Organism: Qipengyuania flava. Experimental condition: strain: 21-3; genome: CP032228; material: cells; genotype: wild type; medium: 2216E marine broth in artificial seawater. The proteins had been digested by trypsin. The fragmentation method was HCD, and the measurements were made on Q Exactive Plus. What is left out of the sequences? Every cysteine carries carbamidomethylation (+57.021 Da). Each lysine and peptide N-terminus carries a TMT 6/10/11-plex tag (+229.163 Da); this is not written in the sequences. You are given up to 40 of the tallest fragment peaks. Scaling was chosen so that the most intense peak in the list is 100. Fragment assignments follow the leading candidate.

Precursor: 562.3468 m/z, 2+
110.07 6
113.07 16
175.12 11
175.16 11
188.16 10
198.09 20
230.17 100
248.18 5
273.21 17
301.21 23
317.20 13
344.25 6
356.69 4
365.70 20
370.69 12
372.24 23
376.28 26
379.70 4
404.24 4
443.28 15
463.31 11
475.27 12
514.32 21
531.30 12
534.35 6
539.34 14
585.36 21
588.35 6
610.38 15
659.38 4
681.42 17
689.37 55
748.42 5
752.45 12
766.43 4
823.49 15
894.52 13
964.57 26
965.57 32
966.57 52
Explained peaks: 376.28: y1+; 539.34: y2+; 610.38: y3+; 681.42: y4+; 752.45: y5+; 823.49: y6+; 301.21: b1+; 372.24: b2+; 443.28: b3+; 514.32: b4+; 585.36: b5+; 748.42: b6+; 273.21: a1+; 344.25: a2+; 230.17: tag ion
Ranking:
* AAAAAYK (99%)
Calculated mass: 1122.6803 Da
Error: -1.1 ppm
Observed mass: 1122.679 Da
Residues the ladder does not order: none